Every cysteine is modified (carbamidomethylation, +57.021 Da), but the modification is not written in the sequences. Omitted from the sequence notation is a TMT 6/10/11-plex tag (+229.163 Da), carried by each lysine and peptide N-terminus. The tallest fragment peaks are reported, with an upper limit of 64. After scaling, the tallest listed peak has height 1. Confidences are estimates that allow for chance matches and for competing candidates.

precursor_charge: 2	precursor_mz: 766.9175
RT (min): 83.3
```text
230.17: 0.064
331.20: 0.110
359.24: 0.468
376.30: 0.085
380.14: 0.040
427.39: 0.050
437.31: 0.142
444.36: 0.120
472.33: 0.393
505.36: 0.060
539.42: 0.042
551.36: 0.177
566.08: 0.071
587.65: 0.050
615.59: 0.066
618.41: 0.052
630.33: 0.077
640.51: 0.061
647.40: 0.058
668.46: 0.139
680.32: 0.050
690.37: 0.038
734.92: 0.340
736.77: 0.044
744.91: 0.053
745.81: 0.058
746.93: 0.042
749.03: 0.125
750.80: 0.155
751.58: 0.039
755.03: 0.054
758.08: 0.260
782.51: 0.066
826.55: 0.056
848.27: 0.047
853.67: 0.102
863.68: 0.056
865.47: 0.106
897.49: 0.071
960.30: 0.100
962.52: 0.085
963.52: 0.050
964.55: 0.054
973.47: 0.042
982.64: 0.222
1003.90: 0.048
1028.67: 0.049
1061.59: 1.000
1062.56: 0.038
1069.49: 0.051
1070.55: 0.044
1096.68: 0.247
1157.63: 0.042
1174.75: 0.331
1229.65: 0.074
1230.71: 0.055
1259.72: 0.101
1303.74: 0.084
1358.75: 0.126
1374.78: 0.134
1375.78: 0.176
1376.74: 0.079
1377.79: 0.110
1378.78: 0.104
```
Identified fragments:
- y3 +YVR, 437.31
- y5 +Q[Deamidated]N, 680.32
- y6²⁺ +A, 376.30
- y7 +N, 865.47
- y9 +PV, 1061.59
- y10 +L, 1174.75
- b1 +E, 359.24
- b2 +L, 472.33
- b4 +PV, 668.46
- b5 +N, 782.51
- b6 +A, 853.67
- b7 +Q[Deamidated], 982.64
- b8 +N, 1096.68
- b9 +Y, 1259.72
- b10 +V, 1358.75
- y10-NH3, 1157.63
- a1, 331.20
- a2, 444.36
- a4, 640.51
- y4 or b3-H2O, 551.36
- parent-H2O²⁺, 758.08
- y9 M+1, 1062.56
First choice: ELPVNAQ[Deamidated]NYVR
Chance of being right: 90%
Not ruled out: ELPVNAQN[Deamidated]YVR, probability 10%
The doubt is over which residue is modified.
Molecular formula: C65[13C]4H110N17[15N]O21
Theoretical neutral mass: 1531.8197 Da
Mass error: +0.5 ppm
Matched intensity: 58%
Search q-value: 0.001
Protein match: Adenylosuccinate synthetase isozyme 2 (ADSS2, P30520)
Species: Homo sapiens
Residues the ladder does not order: P3-V4

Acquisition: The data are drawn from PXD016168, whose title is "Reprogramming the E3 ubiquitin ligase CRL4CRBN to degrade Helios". The sample under study is from Homo sapiens. Experimental condition: run type: fraction series; strain: Jurkat; material: cells; health: T-cell acute lymphoblastic leukemia cell line; time: 4 hours; tmt channels: vehicle (DMSO) x3, ALV1 1 µM, ALV2 1 µM; fraction: 10. Proteins were cut into peptides with trypsin. Which instrument and fragmentation? Orbitrap Fusion Lumos and CID. The fragment scans are low resolution (about ±0.5 m/z).